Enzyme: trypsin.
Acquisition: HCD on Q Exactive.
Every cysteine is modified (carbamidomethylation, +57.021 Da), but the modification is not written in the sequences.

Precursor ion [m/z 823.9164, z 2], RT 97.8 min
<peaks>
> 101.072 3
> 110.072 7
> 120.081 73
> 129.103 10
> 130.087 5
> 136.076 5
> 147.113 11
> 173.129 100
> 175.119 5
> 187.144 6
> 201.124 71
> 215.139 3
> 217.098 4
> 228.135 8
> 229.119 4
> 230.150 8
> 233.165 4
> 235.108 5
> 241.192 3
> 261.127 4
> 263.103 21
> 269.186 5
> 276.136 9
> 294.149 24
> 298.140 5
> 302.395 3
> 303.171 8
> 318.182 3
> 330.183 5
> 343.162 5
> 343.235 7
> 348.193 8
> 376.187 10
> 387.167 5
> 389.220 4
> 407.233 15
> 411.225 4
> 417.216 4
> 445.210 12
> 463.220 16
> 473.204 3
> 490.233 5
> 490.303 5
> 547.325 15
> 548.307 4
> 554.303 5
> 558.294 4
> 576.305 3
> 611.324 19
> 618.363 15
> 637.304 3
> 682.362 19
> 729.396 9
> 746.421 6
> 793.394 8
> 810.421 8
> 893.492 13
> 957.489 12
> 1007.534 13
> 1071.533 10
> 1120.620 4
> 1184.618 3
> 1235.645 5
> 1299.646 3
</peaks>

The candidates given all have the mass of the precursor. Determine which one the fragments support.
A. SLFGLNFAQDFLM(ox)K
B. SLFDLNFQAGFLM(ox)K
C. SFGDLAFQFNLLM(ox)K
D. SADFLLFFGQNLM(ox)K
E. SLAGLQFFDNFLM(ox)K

Option B, SLFDLNFQAGFLM(ox)K. Matched fragment ions of the b and y series: 7 for A, 15 for B, 4 for C, 3 for D and 5 for E.

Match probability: 0.99
Ions assigned:
173.13: a2
120.08: imm F
201.12: b2
294.15: y2
263.10: internal FD
682.36: y6
611.32: y5
463.22: b4
407.23: y3
547.33: y5-CH4SO
618.36: y6-CH4SO
893.49: y8-CH4SO
1007.53: y9-CH4SO
445.21: b4-H2O
957.49: y8
147.11: y1
376.19: internal LFD
1071.53: y9
129.10: y1-H2O
276.14: internal FQ
230.15: y2-CH4SO
348.19: b3
810.42: y7
228.14: internal LN
793.39: y7-NH3
343.24: y3-CH4SO
746.42: y7-CH4SO
554.30: y4
130.09: y1-NH3
330.18: b3-H2O
490.23: internal FDLN
1235.65: y11-CH4SO
490.30: y4-CH4SO
235.11: internal FD-CO
343.16: internal DLN
261.13: internal LM(ox)
1120.62: y10-CH4SO
548.31: a5
229.12: internal DL
558.29: b5-H2O
389.22: y3-H2O
1184.62: y10
1299.65: y11
318.18: internal GFL
576.31: b5
101.07: imm Q